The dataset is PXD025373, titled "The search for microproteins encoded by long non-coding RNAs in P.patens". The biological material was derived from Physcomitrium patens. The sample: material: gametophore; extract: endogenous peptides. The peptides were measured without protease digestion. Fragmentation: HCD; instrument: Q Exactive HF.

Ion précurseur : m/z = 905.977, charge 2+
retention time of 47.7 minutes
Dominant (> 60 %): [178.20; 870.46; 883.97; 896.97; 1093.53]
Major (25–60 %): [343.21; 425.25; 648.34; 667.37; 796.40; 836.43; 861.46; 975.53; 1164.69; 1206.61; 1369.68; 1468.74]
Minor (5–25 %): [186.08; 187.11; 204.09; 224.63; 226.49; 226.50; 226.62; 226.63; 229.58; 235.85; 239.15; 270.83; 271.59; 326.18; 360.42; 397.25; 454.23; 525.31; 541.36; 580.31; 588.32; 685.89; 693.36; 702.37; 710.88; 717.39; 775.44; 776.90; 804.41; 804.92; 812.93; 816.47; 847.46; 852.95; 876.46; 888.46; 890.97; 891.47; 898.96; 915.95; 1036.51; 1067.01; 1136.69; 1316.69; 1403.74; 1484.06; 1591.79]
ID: SVRVYLGAETTRSMGLA (confident)
Modifications: none; Molecular formula: C77H131N23O25S; Explained intensity: 52%; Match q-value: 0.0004; Residues whose order the peaks leave open: S1-V2, A8-E9, T10-R12, M14-G15
Marked peaks: 896.97 is p-H2O++, 1093.53 is y11, 861.46 is b16++, 1369.68 is y13, 836.43 is y8, 1468.74 is y14, 975.53 is b9, 667.37 is b12++, 343.21 is b3, 1206.61 is y12, 796.40 is b15-NH3++, 425.25 is b4-NH3, 702.37 is b13-NH3++, 804.92 is b15++, 852.95 is b16-NH3++, 326.18 is b3-NH3, 1591.79 is b15-NH3, 588.32 is b5-NH3, 812.93 is y15++, 1036.51 is y10, 710.88 is b13++, 1316.69 is b12-NH3, 804.41 is y15-NH3++, 1403.74 is b13-NH3, 187.11 is b2, 580.31 is b11-H2O++, 775.44 is b7